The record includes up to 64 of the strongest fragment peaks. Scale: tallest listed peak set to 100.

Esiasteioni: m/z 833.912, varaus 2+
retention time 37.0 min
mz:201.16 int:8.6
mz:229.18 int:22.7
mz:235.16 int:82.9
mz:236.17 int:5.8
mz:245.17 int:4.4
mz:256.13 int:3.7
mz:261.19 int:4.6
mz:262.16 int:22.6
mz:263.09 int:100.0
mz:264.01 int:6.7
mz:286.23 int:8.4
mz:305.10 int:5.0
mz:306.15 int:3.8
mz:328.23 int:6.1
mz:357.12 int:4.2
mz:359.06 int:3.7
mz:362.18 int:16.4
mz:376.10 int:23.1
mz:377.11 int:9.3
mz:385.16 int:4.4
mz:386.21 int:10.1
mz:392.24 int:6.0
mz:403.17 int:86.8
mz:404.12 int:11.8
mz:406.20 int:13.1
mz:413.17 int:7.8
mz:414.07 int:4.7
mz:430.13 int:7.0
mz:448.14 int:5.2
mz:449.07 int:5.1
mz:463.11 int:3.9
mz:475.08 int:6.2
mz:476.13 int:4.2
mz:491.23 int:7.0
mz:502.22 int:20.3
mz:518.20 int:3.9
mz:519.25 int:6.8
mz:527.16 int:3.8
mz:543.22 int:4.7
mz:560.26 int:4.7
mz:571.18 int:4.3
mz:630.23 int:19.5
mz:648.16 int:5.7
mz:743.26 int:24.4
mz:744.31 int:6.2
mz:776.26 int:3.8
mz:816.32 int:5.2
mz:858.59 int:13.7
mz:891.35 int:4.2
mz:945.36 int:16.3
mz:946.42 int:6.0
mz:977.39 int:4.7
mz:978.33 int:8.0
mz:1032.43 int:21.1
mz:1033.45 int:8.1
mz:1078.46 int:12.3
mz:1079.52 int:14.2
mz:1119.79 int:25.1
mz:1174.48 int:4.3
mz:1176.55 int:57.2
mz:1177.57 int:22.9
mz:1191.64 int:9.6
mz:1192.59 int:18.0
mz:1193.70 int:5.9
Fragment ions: 235.16 [a2], 245.17 [b2-H2O], 263.09 [b2], 306.15 [y2], 362.18 [b3], 385.16 [y3-H2O], 386.21 [y3-NH3], 403.17 [y3], 404.12 [y3 isotope], 491.23 [b4], 502.22 [y4], 560.26 [y10(2+)], 630.23 [y5], 743.26 [y6], 744.31 [y6 isotope], 858.59 [y7], 945.36 [y8], 946.42 [y8 isotope], 1032.43 [y9], 1033.45 [y9 isotope], 1176.55 [y11], 1177.57 [y11 isotope]
Best match: VYVEGSSSDIQVPMR
Confidence in the match: 99%
Modifications: none | Elemental formula: C71H115N19O25S | Explained intensity: 62% | Bonds covered: 12 of 14 | Taxon: Bacillus subtilis | Order taken from the database: V1-Y2, M14-R15

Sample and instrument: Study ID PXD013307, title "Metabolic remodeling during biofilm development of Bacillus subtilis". Organism: Bacillus subtilis subsp. subtilis NCIB 3610 = ATCC 6051 = DSM 10. Recorded for this sample: strain: NCIB 3610; material: pellicle biofilm cells; time: 32 h. The protein sample was treated with trypsin for digestion. The data were collected using HCD fragmentation. The fragment scans are low resolution (about ±0.5 m/z).